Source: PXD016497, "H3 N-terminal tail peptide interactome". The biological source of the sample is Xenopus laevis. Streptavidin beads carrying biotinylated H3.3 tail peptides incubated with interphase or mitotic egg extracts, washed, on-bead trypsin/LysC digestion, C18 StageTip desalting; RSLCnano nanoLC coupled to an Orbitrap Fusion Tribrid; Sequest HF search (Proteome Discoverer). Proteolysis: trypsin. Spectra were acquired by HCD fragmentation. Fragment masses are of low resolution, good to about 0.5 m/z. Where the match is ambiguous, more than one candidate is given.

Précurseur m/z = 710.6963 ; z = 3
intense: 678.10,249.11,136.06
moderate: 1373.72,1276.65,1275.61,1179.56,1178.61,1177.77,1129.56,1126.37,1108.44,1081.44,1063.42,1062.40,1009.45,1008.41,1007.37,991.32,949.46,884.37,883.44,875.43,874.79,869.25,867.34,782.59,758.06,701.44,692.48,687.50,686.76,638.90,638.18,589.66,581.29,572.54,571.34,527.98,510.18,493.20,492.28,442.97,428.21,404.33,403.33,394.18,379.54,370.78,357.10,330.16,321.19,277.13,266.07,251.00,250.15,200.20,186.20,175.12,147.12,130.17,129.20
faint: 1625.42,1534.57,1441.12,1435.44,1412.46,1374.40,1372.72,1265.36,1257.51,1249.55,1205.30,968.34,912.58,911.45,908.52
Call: QHHQQVPPPGLESFSSQVK (99%)
Modifications: none
Formula: C94H144N28O29
Monoisotopic mass: 2129.0654 Da
Intensity explained: 43%
Precursor neutral mass: 2129.067 Da
Residues the ladder does not order: Q1-H2, G10-L11, S13-V18
Peak identities: 129.20 (y1-H2O) | 147.12 (y1) | 249.11 (b2-NH3) | 266.07 (b2) | 330.16 (b5^2) | 357.10 (y3-NH3) | 379.54 (b6^2) | 403.33 (b3) | 428.21 (b7^2) | 581.29 (y11-NH3^2 or y11-H2O^2) | 589.66 (y11^2) | 638.18 (y12^2) | 678.10 (y13-H2O^2) | 686.76 (y13^2) | 782.59 (y7) | 911.45 (y8) | 1081.44 (y10) | 1178.61 (y11) | 1179.56 (y11 isotope) | 1275.61 (y12) | 1372.72 (y13)